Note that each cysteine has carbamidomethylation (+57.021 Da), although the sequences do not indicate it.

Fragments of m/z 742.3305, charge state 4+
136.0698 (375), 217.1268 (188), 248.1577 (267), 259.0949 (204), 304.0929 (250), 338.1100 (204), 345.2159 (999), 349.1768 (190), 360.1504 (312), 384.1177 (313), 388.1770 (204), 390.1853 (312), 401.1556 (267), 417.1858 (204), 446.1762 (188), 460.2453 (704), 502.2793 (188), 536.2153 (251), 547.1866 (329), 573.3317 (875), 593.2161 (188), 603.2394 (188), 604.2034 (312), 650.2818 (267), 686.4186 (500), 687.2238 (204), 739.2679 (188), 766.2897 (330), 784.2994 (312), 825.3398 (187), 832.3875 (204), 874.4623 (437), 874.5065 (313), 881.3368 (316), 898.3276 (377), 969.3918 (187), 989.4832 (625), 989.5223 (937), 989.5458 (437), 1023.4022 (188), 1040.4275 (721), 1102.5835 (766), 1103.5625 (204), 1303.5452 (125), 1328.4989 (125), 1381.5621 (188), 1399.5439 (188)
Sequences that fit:
1) GGDGNYGYNAATEEYGNMIDMGILDPTK (prob. 90%)
Elemental formula: C126H188N32O47S2
Calculated monoisotopic mass: 2965.2746 Da
Intensity explained: 57%
Cleavages seen: 13 of 27
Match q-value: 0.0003
Protein: Chaperonin GroEL (groEL, P0A6F7)
Protein positions: 471-498
Peaks accounted for:
* 345.22 = y3
* 573.33 = y5
* 1102.58 = y10
* 1040.43 = b11
* 460.25 = y4
* 989.48 = y9
* 686.42 = y6
* 874.46 = y8
* 898.33 = b9
* 766.29 = b8-H2O
* 547.19 = b6-NH3
* 384.12 = b5-NH3
* 604.20 = b7-NH3
* 784.30 = b8
* 248.16 = y2
* 259.09 = internal EE
* 417.19 = internal IDMG
* 1023.40 = b11-NH3
* 1381.56 = b14-H2O
* 1399.54 = b14
* 969.39 = b10

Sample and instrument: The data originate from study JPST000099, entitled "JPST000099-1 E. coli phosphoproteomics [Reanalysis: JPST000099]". Species sampled: Escherichia coli. Sample conditions: extract: phosphopeptide enrichment. Digest: trypsin. Which instrument? TripleTOF 5600.